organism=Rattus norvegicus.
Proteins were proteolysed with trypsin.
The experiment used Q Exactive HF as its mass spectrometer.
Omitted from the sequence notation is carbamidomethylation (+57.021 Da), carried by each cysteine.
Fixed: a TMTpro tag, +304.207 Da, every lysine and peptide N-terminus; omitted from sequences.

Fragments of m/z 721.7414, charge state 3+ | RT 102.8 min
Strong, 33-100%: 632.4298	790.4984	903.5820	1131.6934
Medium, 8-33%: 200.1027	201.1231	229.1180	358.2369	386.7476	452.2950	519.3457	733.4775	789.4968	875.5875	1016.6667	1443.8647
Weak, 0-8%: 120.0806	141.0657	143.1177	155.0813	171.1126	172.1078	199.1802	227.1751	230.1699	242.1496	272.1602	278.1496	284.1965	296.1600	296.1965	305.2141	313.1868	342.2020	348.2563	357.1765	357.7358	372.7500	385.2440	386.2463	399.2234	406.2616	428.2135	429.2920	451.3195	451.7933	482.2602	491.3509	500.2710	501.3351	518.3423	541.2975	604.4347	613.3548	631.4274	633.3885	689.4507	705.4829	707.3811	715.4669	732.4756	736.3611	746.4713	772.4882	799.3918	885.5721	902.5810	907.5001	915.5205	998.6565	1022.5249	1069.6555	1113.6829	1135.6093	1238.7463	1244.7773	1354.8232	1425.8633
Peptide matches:
  LSQPAGGLLDSITNIFGR - 0.90
Modified residues: only the fixed ones
Formula: C90[13C]7H160N24[15N]2O29
Calculated mass: 2162.2020 Da
Precursor error: +0.2 ppm
Share of listed intensity explained: 2%
Backbone bonds with an ion: 6 of 17
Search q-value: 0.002
From protein: Autophagy-related protein 16-1 (Atg16l1, D3ZFK6)
Location: 268-285
Measured neutral mass: 2162.202 Da
Residues the ladder does not order: L1-Q3, P4-G7, S11-I12, T13-R18
Ion assignments:
mz,ion
120.0806,imm(F)
305.2141,intact tag
633.3885,b(3)
707.3811,y(6)
907.5001,y(8)
915.5205,b(7)
1022.5249,y(9)
1135.6093,y(10)